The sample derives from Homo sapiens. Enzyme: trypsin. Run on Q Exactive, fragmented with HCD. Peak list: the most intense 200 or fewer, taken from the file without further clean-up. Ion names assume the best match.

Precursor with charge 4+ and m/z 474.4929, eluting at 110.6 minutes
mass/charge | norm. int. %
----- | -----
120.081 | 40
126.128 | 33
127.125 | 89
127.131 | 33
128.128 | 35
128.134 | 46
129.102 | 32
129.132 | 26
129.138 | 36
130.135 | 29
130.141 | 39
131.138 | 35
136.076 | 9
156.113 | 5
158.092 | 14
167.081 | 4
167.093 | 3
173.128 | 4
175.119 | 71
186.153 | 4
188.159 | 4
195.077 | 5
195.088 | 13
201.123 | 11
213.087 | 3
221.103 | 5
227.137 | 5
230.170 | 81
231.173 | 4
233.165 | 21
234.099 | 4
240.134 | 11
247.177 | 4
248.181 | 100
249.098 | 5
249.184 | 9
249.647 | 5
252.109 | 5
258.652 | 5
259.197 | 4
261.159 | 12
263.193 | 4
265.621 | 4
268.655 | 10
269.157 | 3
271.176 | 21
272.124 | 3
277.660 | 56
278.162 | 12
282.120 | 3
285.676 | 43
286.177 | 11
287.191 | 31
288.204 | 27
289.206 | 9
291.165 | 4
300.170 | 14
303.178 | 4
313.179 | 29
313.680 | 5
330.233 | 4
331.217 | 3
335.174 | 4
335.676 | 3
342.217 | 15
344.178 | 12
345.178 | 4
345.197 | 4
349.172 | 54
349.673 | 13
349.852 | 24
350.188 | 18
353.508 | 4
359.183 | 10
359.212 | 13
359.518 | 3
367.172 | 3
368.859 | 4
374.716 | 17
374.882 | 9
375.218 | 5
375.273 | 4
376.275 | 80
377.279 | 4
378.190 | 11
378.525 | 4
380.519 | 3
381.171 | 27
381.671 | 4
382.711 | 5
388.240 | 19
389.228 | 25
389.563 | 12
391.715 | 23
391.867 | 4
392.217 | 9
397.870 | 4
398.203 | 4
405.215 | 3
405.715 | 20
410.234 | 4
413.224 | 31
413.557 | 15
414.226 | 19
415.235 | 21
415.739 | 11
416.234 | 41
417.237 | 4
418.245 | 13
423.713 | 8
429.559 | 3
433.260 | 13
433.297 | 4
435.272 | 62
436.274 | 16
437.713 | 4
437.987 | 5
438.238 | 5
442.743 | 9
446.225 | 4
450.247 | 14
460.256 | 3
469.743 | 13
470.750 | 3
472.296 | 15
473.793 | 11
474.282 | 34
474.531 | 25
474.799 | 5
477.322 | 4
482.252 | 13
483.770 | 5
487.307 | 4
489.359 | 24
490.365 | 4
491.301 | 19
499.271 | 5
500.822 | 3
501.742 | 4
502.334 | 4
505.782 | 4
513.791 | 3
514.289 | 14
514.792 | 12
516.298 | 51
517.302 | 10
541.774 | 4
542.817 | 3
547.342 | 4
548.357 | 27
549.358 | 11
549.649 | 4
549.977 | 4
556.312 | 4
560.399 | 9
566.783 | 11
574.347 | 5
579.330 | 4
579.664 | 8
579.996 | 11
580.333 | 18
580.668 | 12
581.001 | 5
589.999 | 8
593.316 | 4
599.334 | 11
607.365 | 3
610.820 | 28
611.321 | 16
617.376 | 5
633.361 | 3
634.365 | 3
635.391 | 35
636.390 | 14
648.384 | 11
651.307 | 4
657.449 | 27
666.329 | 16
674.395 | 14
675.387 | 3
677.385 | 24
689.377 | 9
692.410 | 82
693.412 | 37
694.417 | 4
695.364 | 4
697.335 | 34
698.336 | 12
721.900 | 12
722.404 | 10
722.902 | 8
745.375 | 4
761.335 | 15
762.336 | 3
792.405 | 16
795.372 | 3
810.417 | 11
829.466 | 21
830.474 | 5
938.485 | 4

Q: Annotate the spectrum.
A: 127.13 reporter, 692.41 y(6), 230.17 cleaved tag, 175.12 y(1), 435.27 y(3), 128.13 reporter, 416.23 b(2), 120.08 immonium F, 130.14 reporter, 693.41 y(6) iso1, 129.14 reporter, 131.14 reporter, 128.13 reporter, 635.39 y(5), 127.13 reporter, 126.13 reporter, 287.19 b(1), 130.14 reporter, 548.36 y(4), 288.20 y(2), 129.13 reporter, 271.18 y(2)-NH3, 415.24 y(7)++, 829.47 y(7), 388.24 a(2), 436.27 y(3) iso1, 761.34 b(5)-CH4SO, 158.09 y(1)-NH3, 636.39 y(5) iso1, 674.40 y(6)-H2O, 418.25 y(3)-NH3, 549.36 y(4) iso1, 415.74 y(7)++ iso1, 289.21 y(2) iso1, 830.47 y(7) iso1, 499.27 b(3)-CH4SO, 617.38 y(5)-H2O, 593.32 y(10)++, 694.42 y(6) iso2, 259.20 a(1), 231.17 cleaved tag iso1, 417.24 b(2) iso1, 795.37 b(12)-H2O++, 405.22 internal GSLF, 762.34 b(5)-CH4SO iso1, 282.12 internal HGS, 675.39 y(6)-NH3

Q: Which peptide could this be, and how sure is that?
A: [+229.1629]-GEM[+15.9949]M[+15.9949]DLQHGSLFLR
P(correct): 90%